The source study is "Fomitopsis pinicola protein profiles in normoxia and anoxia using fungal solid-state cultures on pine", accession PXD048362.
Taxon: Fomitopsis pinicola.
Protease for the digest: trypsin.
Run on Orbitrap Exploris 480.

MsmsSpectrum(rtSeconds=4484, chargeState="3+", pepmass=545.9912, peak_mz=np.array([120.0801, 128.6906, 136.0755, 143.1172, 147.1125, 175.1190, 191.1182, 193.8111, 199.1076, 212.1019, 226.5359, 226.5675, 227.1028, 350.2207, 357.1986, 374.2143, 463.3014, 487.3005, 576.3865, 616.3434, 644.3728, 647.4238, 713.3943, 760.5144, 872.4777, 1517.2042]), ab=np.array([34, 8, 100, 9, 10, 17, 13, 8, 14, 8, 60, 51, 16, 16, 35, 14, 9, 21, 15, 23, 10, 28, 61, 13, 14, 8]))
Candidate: VLHLLALYPEIQAR - near certain
PTMs: none; Chemical formula: C77H126N20O19; Monoisotopic mass: 1634.9508 Da; Error: +0.6 ppm; Bonds covered: 10 of 13; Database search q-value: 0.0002; Protein match: Cytochrome P450 (FOMPIDRAFT_38782, S8EK59); Residues: 333-346
Assigned peaks: 175.1190: y(1), 374.2143: y(3), 487.3005: y(4), 616.3434: y(5), 713.3943: y(6), 357.1986: y(6)++, 350.2207: b(3), 463.3014: b(4), 576.3865: b(5), 647.4238: b(6), 760.5144: b(7), 199.1076: PE-CO internal, 227.1028: PE internal, 136.0755: immonium Y